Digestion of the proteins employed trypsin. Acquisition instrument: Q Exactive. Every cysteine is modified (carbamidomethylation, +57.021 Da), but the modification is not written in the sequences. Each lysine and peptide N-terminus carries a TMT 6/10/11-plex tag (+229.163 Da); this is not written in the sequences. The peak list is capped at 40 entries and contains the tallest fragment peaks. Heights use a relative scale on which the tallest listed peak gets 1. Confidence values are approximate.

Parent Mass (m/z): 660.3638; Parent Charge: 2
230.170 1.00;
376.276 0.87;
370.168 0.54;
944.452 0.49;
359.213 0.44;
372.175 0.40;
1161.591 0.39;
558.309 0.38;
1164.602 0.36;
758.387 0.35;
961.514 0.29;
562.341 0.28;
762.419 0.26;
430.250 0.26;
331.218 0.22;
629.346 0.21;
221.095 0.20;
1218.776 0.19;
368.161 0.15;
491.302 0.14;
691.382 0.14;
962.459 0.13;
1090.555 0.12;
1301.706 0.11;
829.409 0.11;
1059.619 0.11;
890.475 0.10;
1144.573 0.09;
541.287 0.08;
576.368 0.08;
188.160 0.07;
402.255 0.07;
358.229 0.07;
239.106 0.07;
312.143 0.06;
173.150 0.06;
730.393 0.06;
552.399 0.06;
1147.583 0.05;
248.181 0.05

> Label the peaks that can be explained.
m/z 376.276: y1
m/z 491.302: y2
m/z 562.341: y3
m/z 691.382: y4
m/z 762.419: y5
m/z 890.475: y6
m/z 961.514: y7
m/z 359.213: b1
m/z 430.250: b2
m/z 558.309: b3
m/z 629.346: b4
m/z 758.387: b5
m/z 944.452: b7
m/z 541.287: b3-NH3
m/z 331.218: a1
m/z 402.255: a2
m/z 730.393: a5
m/z 230.170: tag ion

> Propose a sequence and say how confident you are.
EAQAEADK
Estimated probability: 0.99
Not ruled out: none found

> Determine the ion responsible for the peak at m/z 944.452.
Ion b7 is the peak at m/z 944.452: the first 7 residues (EAQAEAD), charge 1+.

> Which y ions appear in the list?
y1, y2, y3, y4, y5, y6 and y7.

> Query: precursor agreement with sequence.
The calculated m/z equals 660.3640; accordingly, the error equals -0.3 ppm.

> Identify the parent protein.
Maebl (CNH36_09280, A0AAU8X150), residues 132 to 139 (shared; other genes: 8).